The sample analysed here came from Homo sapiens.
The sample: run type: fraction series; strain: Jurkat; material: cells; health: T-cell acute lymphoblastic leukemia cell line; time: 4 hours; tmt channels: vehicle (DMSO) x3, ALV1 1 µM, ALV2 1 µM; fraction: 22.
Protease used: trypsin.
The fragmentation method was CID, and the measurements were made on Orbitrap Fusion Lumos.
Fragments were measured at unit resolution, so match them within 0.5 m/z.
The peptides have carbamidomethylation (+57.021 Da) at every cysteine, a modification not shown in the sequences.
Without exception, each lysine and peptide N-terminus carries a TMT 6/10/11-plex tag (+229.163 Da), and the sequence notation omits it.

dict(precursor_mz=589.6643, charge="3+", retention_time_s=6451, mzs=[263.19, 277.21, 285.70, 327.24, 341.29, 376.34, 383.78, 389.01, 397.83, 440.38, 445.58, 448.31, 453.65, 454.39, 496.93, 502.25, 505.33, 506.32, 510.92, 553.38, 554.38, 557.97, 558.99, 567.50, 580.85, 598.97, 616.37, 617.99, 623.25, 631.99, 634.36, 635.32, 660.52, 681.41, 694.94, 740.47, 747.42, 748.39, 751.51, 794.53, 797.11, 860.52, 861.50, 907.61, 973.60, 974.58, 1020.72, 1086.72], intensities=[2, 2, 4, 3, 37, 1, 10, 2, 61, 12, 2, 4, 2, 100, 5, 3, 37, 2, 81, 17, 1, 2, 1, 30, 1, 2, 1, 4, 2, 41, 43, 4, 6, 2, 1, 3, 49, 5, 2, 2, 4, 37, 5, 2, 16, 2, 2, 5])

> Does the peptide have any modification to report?
Negative.

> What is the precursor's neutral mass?
By the relation M = (m/z − 1.00728) × 3, M is 1765.971 Da.

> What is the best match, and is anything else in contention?
1. EGHQLLLLEGCIR, very high

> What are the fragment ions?
341.29: b4++ | 397.83: b5++ | 448.31: y3 | 454.39: b6++ | 505.33: y4 | 506.32: y4 M+1 | 510.92: b7++ | 553.38: b3 | 554.38: b3 M+1 | 567.50: b8++ | 598.97: y10-H2O++ | 631.99: b9++ | 634.36: y5 | 635.32: y5 M+1 | 660.52: b10++ | 681.41: b4 | 740.47: b11++ | 747.42: y6 | 748.39: y6 M+1 | 794.53: b5 | 797.11: b12++ | 860.52: y7 | 861.50: y7 M+1 | 907.61: b6 | 973.60: y8 | 974.58: y8 M+1 | 1020.72: b7 | 1086.72: y9

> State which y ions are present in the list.
y3, y4, y5, y6, y7, y8 and y9.

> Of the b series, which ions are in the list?
b3, b4, b5, b6, b7, b8, b9, b10, b11 and b12.